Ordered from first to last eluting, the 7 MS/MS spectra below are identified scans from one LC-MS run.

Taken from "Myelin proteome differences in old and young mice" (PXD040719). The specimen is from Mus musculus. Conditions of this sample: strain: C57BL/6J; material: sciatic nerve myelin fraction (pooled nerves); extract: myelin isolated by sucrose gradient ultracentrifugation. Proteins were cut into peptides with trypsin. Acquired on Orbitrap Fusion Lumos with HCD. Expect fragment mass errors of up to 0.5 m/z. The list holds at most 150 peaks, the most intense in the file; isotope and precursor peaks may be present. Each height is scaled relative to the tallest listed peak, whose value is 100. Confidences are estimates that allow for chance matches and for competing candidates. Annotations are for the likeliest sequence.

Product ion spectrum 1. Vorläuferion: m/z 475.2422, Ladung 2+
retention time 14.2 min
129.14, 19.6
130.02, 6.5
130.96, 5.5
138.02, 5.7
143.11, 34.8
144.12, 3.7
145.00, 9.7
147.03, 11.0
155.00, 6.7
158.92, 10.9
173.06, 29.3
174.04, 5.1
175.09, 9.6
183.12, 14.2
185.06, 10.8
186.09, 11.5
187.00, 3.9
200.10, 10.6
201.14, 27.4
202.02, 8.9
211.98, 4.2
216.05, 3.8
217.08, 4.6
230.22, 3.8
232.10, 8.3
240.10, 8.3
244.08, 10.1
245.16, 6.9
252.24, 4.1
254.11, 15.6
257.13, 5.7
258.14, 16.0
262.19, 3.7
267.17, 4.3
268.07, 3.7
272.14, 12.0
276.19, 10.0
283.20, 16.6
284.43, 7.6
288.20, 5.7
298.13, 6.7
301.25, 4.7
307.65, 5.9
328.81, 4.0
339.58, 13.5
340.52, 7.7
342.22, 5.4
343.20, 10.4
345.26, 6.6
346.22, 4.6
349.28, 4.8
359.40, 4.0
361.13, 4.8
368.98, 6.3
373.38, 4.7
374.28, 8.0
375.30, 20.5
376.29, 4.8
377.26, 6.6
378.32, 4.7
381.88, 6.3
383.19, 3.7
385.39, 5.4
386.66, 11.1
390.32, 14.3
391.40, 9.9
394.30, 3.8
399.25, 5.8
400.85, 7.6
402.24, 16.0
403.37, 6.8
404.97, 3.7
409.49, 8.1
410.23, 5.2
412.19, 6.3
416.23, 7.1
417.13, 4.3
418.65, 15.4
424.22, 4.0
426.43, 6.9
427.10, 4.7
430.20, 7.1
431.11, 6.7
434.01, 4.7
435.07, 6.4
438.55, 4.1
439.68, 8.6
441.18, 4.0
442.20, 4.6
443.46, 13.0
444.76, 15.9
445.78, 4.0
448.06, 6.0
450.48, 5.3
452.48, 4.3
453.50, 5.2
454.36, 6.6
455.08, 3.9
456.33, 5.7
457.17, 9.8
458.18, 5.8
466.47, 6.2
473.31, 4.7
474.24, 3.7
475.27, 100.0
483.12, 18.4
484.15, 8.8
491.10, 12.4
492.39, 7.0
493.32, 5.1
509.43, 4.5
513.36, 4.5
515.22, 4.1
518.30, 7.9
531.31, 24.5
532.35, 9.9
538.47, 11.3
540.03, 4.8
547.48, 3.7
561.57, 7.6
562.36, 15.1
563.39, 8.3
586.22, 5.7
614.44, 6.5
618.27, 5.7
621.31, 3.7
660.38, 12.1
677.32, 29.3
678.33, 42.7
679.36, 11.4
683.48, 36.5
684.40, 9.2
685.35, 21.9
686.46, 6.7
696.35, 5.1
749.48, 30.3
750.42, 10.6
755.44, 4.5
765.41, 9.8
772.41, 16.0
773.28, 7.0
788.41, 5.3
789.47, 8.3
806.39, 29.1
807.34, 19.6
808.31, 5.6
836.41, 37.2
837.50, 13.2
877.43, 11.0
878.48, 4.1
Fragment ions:
175.09,y1+
531.31,y4+
678.33,y5+
765.41,y6+
185.06,b2+
272.14,b3+
660.38,b6+
254.11,b3-H2O+
466.47,precursor-H2O++
679.36,y5+ 13C
Ranked matches:
1. ALSM[Oxidation]LQDR, probability 0.90
Error: -0.0 ppm
Intensity explained: 10%
Source protein: Nesprin-1 (Syne1, Q6ZWR6)
Position in protein: 5273-5280
Stretches of unproven order: A1-L2, L5-Q6

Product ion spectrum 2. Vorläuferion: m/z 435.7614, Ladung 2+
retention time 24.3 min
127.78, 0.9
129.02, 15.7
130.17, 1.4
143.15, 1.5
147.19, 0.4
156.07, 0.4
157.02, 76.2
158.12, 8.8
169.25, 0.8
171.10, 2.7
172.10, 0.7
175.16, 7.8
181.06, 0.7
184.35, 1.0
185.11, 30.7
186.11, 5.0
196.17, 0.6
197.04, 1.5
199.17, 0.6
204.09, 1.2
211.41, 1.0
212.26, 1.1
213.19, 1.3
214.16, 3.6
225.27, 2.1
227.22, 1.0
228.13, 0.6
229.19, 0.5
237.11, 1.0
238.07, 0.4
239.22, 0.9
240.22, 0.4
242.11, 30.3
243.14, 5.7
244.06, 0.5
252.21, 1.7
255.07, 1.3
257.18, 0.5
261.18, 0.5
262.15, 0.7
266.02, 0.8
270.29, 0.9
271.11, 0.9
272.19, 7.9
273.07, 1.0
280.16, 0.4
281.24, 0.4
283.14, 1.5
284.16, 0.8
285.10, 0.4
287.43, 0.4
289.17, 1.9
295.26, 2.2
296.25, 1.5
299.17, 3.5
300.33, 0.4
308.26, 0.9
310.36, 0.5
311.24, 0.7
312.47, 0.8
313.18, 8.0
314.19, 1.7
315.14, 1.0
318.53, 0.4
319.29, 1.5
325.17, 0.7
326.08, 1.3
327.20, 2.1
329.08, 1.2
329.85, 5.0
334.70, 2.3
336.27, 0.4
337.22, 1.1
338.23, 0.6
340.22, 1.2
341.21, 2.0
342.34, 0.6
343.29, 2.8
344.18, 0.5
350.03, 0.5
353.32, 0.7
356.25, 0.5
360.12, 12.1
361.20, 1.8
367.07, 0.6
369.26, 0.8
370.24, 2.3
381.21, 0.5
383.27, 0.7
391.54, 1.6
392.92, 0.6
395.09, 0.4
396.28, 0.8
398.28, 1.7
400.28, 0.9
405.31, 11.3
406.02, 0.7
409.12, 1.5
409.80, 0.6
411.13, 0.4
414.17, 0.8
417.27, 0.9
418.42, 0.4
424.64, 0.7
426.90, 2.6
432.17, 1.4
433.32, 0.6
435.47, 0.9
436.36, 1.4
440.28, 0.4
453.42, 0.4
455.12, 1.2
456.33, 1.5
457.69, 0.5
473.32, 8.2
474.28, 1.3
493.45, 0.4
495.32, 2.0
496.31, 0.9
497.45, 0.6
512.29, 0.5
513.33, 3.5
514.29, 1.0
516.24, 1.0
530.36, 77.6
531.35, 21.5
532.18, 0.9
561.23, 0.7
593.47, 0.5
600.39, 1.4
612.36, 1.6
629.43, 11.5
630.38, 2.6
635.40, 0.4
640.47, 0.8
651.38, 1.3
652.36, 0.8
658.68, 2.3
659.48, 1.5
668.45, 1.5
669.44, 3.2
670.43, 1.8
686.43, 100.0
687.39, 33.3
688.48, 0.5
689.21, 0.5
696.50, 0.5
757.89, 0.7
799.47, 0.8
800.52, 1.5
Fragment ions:
175.16,y1+
360.12,y3+
473.32,y4+
530.36,y5+
629.43,y6+
686.43,y7+
185.11,b2+
242.11,b3+
341.21,b4+
272.19,y2-NH3+
343.29,y3-NH3+
513.33,y5-NH3+
669.44,y7-NH3+
214.16,a3+
313.18,a4+
370.24,a5+
157.02,a2+ or y1-H2O+
426.90,precursor-H2O++
361.20,y3+ 13C
474.28,y4+ 13C
514.29,y5-NH3+ 13C
531.35,y5+ 13C
630.38,y6+ 13C
670.43,y7-NH3+ 13C
687.39,y7+ 13C
Ranked matches:
1. ALGVGLANR, probability 0.99
Error: -0.1 ppm
Intensity explained: 73%
Source protein: Myelin P2 protein (Pmp2, P24526)
Position in protein: 23-31
Stretches of unproven order: A1-L2, A7-N8

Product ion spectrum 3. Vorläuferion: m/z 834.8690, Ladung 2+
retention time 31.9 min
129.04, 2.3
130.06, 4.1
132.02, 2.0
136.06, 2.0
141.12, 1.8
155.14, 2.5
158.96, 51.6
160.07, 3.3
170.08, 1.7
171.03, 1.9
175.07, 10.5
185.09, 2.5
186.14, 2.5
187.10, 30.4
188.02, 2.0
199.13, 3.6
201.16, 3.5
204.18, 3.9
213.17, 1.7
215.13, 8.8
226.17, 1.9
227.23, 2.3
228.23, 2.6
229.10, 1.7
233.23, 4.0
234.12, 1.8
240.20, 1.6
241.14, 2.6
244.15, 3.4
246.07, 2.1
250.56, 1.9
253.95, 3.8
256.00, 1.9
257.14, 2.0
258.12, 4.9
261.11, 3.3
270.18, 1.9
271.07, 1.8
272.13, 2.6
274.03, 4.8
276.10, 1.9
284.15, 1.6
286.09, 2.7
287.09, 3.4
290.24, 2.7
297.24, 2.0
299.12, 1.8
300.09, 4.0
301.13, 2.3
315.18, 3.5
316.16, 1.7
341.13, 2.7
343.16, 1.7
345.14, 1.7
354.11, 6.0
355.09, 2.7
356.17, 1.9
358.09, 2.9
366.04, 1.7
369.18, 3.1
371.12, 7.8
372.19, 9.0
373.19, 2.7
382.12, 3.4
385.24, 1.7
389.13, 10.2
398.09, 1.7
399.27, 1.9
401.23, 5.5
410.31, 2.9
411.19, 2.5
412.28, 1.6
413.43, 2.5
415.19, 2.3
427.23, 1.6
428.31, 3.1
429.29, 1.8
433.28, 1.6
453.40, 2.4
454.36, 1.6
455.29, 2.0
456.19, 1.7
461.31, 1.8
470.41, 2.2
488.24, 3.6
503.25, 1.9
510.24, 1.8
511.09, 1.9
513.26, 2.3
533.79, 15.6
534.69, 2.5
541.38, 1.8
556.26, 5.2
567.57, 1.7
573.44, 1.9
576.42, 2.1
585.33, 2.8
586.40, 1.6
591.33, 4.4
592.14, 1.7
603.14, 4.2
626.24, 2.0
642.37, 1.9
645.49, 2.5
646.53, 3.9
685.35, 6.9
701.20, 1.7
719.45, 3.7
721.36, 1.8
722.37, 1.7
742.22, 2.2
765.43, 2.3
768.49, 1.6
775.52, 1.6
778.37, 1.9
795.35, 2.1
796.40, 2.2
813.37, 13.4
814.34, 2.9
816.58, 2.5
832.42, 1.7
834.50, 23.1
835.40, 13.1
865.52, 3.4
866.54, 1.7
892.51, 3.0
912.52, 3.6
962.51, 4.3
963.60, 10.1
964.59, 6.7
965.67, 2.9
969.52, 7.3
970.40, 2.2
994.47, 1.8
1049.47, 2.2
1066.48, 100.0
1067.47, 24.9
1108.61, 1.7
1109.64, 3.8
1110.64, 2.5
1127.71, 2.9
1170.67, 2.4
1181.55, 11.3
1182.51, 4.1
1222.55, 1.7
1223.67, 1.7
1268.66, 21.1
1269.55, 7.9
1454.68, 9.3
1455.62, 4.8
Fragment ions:
175.07,y1+
290.24,y2+
453.40,y3+
556.26,y4+
685.35,y5+
813.37,y6+
912.52,y7+
969.52,y8+
1066.48,y9+
533.79,y9++
1181.55,y10+
591.33,y10++
1268.66,y11+
1454.68,y12+
215.13,b2+
401.23,b3+
488.24,b4+
272.13,y2-H2O+
795.35,y6-H2O+
796.40,y6-NH3+
1049.47,y9-NH3+
585.33,b5-H2O+
187.10,a2+
158.96,immonium W
814.34,y6+ 13C
970.40,y8+ 13C
1067.47,y9+ 13C
1182.51,y10+ 13C
1269.55,y11+ 13C
1455.62,y12+ 13C
Ranked matches:
1. TLWSDPGVQECYDR, probability 0.99
Error: -0.9 ppm
Intensity explained: 51%
Source protein: Guanine nucleotide-binding protein subunit alpha-11 (Gna11, P21278)
Position in protein: 134-147
Stretches of unproven order: T1-L2

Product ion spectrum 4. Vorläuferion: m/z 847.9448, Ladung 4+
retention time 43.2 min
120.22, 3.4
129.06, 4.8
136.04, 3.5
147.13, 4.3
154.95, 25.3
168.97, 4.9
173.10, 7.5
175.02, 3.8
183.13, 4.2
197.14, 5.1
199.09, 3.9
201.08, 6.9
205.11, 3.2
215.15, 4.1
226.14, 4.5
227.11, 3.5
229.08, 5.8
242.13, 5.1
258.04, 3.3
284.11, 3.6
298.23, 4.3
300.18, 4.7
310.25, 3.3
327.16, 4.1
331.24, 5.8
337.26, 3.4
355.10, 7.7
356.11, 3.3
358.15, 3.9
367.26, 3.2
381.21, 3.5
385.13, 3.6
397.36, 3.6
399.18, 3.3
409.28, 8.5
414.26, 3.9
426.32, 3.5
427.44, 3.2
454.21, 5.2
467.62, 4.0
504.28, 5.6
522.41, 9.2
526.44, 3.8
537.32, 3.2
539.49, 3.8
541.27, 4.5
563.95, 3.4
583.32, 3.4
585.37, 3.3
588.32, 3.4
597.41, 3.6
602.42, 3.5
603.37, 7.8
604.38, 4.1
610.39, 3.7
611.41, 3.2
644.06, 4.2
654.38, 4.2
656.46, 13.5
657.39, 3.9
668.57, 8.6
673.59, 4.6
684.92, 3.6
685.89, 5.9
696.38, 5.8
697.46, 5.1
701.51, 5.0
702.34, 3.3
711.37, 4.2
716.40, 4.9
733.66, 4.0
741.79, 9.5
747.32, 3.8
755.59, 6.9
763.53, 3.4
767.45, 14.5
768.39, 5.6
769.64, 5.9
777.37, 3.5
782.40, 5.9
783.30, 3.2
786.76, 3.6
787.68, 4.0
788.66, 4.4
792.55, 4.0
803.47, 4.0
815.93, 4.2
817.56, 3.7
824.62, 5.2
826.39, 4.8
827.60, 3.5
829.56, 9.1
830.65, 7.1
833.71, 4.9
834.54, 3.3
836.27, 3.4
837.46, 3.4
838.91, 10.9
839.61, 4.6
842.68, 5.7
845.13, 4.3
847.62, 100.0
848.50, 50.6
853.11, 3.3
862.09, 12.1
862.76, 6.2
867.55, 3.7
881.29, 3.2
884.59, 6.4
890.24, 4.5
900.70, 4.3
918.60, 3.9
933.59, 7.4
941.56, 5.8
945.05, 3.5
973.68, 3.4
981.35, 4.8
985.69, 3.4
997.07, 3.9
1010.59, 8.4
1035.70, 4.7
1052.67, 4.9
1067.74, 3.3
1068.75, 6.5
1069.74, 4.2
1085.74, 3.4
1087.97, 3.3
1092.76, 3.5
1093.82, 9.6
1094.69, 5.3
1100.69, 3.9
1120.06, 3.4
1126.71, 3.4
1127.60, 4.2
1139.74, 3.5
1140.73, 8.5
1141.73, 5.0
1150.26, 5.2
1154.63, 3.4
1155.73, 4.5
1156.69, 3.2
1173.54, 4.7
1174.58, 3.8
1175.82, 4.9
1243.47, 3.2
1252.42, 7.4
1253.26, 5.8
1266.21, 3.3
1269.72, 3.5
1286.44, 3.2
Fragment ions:
147.13,y1+
331.24,y3+
656.46,y6+
755.59,y7+
884.59,y8+
941.56,y9+
1140.73,y11+
1269.72,y12+
862.09,y17++
918.60,y18++
1010.59,y20++
197.14,b2+
298.23,b3+
526.44,b5+
696.38,b7+
767.45,b8+
1155.73,b12+
867.55,y8-NH3+
1052.67,y10-NH3+
933.59,b10-H2O+
657.39,y6+ 13C
768.39,b8+ 13C
1141.73,y11+ 13C
1156.69,b12+ 13C
Ranked matches:
1. VPTLDVAAPSM[Oxidation]GVDLALPGAEVEAQGEVPEVALK, probability 0.99
Error: +0.5 ppm
Intensity explained: 17%
Source protein: Periaxin (Prx, O55103)
Position in protein: 323-356
Stretches of unproven order: V1-P2, L4-D5, V6-A7, P9-G12, V13-D14, L15-A16, P18-V22, A24-Q25, P29-V31, A32-L33

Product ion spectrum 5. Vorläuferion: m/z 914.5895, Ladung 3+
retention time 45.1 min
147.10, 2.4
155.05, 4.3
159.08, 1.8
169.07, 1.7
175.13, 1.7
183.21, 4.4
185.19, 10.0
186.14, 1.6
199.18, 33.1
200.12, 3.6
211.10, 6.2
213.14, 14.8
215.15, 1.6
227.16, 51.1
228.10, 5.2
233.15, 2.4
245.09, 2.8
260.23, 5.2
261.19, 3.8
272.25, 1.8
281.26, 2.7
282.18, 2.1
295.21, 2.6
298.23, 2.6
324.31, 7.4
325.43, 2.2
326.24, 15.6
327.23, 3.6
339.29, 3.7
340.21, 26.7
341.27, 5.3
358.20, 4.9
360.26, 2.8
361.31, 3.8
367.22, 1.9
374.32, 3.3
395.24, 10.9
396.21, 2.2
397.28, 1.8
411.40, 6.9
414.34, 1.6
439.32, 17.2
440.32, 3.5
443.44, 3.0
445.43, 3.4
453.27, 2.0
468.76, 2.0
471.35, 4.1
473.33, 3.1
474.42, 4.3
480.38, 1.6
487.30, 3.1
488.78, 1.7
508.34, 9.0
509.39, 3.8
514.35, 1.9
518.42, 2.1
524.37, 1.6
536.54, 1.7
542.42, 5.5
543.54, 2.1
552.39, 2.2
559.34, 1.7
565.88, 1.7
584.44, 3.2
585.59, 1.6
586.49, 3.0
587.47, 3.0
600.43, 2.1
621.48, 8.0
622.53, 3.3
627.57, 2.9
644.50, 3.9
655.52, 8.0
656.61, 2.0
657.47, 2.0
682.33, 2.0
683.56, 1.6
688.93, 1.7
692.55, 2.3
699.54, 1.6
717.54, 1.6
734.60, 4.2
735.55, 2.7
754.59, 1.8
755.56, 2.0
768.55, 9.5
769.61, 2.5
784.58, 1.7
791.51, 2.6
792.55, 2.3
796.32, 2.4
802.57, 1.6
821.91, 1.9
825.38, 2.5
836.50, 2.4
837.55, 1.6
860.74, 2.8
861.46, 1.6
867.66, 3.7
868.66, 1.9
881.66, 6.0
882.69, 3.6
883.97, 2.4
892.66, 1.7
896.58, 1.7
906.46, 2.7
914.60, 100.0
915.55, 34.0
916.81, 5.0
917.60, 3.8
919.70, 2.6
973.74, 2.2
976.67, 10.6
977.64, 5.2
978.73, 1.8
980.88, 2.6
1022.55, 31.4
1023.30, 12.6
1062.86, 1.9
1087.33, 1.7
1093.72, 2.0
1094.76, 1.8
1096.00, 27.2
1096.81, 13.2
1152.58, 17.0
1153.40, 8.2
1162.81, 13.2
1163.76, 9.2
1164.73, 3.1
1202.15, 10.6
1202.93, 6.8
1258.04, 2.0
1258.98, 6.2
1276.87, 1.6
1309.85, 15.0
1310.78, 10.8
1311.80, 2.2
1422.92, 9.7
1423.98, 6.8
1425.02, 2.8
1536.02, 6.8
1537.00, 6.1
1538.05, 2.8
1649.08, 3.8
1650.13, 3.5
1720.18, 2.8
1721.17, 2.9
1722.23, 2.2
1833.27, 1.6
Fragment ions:
147.10,y1+
260.23,y2+
361.31,y3+
474.42,y4+
587.47,y5+
644.50,y6+
791.51,y7+
919.70,y8+
976.67,y9+
1162.81,y10+
1309.85,y11+
655.52,y11++
1422.92,y12+
1536.02,y13+
1649.08,y14+
1720.18,y15+
860.74,y15++
1833.27,y16+
973.74,y17++
1096.00,y19++
1152.58,y20++
1202.15,y21++
227.16,b2+
340.21,b3+
439.32,b4+
552.39,b5+
699.54,b6+
1093.72,b10+
199.18,a2+
411.40,a4+
881.66,a8+
768.55,y13++ or a7+
1022.55,y18++ or b9+
159.08,immonium W
440.32,b4+ 13C
977.64,y9+ 13C
1163.76,y10+ 13C
1310.78,y11+ 13C
1423.98,y12+ 13C
1537.00,y13+ 13C
1650.13,y14+ 13C
1721.17,y15+ 13C
Ranked matches:
1. ILIVIFPILAILLFWGKFGILTLK, probability 0.99
Error: +1.4 ppm
Intensity explained: 44%
Source protein: Leukocyte surface antigen CD47 (Cd47, Q61735)
Position in protein: 141-164
Stretches of unproven order: none

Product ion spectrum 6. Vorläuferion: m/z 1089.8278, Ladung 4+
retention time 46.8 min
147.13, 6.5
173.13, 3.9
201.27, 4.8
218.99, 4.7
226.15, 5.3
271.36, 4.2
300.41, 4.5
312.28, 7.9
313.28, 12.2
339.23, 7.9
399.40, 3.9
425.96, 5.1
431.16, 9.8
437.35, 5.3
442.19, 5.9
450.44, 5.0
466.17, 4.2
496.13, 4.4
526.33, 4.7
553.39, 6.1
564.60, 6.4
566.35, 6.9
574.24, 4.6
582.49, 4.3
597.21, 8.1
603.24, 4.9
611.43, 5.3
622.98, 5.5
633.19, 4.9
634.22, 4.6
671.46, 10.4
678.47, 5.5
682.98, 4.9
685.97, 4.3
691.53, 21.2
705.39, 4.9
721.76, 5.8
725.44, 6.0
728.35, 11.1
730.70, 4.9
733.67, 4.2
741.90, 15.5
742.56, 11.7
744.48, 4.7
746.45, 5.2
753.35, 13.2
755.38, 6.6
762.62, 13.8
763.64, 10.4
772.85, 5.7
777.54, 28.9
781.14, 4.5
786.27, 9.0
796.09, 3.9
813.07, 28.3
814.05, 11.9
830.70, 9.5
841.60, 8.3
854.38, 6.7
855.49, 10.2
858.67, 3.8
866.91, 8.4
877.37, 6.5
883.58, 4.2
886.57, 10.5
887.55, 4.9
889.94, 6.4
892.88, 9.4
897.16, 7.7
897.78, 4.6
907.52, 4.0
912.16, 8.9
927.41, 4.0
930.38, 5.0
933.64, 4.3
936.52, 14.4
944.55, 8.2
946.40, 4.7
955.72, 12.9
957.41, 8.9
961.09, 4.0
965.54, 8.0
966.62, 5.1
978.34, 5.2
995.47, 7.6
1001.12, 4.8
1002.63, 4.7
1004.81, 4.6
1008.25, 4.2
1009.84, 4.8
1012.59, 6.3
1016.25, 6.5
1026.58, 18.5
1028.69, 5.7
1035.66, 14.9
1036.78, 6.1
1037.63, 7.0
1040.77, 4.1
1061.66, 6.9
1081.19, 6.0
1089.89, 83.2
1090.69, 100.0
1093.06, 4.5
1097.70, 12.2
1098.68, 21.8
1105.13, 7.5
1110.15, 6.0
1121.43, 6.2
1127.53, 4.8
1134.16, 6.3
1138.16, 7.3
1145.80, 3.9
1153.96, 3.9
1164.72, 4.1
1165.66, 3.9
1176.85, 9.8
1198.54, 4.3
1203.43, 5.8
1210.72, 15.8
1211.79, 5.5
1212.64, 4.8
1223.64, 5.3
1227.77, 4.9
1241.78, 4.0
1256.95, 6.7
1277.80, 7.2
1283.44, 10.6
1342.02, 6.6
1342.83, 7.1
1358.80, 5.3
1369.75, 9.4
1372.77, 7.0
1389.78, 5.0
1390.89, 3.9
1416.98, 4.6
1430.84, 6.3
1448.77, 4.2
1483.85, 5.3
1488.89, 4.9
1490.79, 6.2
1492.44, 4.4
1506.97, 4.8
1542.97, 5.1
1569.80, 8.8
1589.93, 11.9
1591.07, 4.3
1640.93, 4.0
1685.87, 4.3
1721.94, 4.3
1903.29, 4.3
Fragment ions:
147.13,y1+
691.53,y6+
955.72,y8+
1026.58,y9+
1097.70,y10+
1210.72,y11+
671.46,y12++
1488.89,y13+
1589.93,y14+
173.13,b2+
1369.75,b11+
741.90,b12++
777.54,b13++
813.07,b14++
886.57,b15++
1035.66,b19++
1227.77,b23++
944.55,a8+
1211.79,y11+ 13C
1591.07,y14+ 13C
Ranked matches:
1. TAEFQM[Oxidation]TFHLFIAAFVGAAATLVSLLTFMIAATYNFAVLK, probability 0.99
Error: +1.0 ppm
Intensity explained: 20%
Source protein: Myelin proteolipid protein (Plp1, P60202)
Position in protein: 230-269
Stretches of unproven order: T1-A2, E3-F11, V16-A19, A20-V23, S24-L26, T33-Y34, N35-L39

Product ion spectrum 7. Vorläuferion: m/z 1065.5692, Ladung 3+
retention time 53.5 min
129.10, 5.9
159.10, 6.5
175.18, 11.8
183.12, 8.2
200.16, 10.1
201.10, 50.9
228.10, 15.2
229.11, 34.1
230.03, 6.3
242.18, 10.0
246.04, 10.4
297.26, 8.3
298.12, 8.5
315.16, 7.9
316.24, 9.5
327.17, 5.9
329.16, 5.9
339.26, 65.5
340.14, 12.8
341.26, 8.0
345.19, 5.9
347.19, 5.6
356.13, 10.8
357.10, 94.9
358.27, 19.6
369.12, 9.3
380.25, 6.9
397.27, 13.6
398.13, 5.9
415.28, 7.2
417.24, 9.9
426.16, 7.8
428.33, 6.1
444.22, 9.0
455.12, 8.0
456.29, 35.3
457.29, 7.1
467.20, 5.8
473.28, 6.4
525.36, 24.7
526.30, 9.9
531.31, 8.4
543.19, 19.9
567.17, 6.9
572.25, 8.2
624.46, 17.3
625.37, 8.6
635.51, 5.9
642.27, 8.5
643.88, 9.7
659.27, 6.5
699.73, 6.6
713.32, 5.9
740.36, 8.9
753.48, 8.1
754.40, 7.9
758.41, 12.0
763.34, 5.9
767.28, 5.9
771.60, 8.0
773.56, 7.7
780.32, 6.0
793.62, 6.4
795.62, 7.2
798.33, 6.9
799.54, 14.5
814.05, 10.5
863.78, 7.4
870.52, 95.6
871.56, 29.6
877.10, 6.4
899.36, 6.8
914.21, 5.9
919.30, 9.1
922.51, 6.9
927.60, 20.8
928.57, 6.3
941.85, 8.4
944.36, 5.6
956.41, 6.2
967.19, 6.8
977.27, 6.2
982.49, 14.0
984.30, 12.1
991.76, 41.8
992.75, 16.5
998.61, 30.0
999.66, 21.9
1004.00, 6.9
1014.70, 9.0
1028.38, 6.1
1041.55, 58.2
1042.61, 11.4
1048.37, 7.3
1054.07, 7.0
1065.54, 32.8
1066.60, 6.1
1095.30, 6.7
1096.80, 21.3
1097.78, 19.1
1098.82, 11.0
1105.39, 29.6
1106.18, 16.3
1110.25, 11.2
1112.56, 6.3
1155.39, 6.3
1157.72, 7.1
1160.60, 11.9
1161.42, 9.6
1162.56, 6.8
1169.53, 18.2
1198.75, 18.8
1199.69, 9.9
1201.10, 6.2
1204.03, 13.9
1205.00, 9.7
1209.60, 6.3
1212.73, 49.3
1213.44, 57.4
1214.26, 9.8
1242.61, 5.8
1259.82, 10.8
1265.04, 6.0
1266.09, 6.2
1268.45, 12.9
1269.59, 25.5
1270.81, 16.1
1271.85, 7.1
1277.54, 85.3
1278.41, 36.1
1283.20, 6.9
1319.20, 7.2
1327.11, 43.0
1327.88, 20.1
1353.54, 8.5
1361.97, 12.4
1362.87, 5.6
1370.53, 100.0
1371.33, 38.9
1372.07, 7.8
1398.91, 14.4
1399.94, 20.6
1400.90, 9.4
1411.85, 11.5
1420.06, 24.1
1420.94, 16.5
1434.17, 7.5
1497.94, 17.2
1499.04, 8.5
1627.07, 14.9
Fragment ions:
175.18,y1+
531.31,y5+
773.56,y7+
870.52,y8+
998.61,y9+
1198.75,y11+
1269.59,y12+
635.51,y12++
1398.91,y13+
1497.94,y14+
1627.07,y15+
814.05,y15++
927.60,y17++
991.76,y18++
1041.55,y19++
1105.39,y20++
1169.53,y21++
1212.73,y22++
1277.54,y23++
1327.11,y24++
1370.53,y25++
1420.06,y26++
229.11,b2+
357.10,b3+
456.29,b4+
642.27,b6+
339.26,b3-H2O+
201.10,a2+
329.16,a3+
543.19,b5+ or y15+++
358.27,b3+ 13C
457.29,b4+ 13C
871.56,y8+ 13C
999.66,y9+ 13C
1199.69,y11+ 13C
1499.04,y14+ 13C
Ranked matches:
1. DLQVSVESQQVQQVEVEATVKPELTAALR, probability 0.99
Error: +0.9 ppm
Intensity explained: 49%
Source protein: Peripherin (Prph, P15331)
Position in protein: 242-270
Stretches of unproven order: D1-L2, Q13-V14, T19-V20, E23-L24, T25-L28